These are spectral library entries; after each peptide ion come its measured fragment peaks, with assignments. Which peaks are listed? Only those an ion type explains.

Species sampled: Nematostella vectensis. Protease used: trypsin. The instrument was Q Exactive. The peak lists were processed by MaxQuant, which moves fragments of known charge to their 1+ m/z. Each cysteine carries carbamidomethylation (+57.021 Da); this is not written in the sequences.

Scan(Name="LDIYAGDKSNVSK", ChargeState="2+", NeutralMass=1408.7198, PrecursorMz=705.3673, Mz=[129.102, 130.086, 136.076, 147.113, 159.113, 187.108, 201.123, 216.134, 229.118, 234.145, 249.160, 277.154, 342.202, 463.216, 662.385, 834.432, 905.468, 1051.501, 1068.533, 1181.615, 1296.642], abundance=[509, 105, 249, 188, 131, 329, 168, 96, 366, 294, 136, 102, 363, 111, 147, 398, 822, 357, 999, 453, 210], assignment=["y1-H2O", "y1-NH3", "Imm-Y", "y1", "internal-VS-CO", "internal-VS", "a2", "y2-H2O", "b2", "y2", "internal-IY-CO", "internal-IY", "b3", "internal-DIYA", "y6", "y8", "y9", "y10-NH3", "y10", "y11", "y12"])
Confidence: confident, 99%